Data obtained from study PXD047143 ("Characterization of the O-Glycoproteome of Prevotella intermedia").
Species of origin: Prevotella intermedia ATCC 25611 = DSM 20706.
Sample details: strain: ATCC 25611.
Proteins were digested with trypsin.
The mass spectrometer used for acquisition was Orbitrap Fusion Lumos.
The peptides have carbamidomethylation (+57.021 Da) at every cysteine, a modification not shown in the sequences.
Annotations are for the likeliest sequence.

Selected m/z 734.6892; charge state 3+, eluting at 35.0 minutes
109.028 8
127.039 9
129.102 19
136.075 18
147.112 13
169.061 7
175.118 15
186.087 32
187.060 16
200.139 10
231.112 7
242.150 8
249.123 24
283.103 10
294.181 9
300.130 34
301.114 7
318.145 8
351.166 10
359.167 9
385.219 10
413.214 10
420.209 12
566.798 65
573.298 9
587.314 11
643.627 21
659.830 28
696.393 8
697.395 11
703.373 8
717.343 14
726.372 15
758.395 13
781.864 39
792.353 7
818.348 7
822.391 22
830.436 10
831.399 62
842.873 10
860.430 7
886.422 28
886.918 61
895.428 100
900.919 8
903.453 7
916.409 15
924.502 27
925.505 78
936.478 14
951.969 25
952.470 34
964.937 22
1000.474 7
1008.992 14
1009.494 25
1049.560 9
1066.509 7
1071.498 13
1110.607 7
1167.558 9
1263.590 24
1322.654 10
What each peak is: {"y1": 175.118, "y10^2": 566.798, "y12^2": 659.830, "y13^2": 717.343, "y14^2": 781.864, "y15^2": 831.399, "y16^2": 895.428, "y17^2": 951.969, "y18^2": 1008.992, "b2": 186.087, "b3": 300.130, "b4": 413.214, "y7-NH3^2": 359.167, "y15-H2O^2": 822.391, "y16-H2O^2": 886.422, "y16-NH3^2": 886.918, "y18-NH3^2": 1000.474, "b2-NH3": 169.061, "b3-NH3": 283.103, "a4": 385.219, "internal IQ": 242.150, "y17^2 13C": 952.470, "y18^2 13C": 1009.494}
Rank 1: ANNIQVEDADIRESAAQMAR
Assignment confidence: 90%
Modified residues: none
Theoretical neutral mass: 2201.0495 Da
Explained intensity: 54%
Backbone bonds with an ion: 9 of 19
Precursor neutral mass: 2201.046 Da
Another precursor seems to contribute: NGETYDINTDGLR [z=2] - b3 301.114, y8 903.453, y9 1066.509, y10 1167.558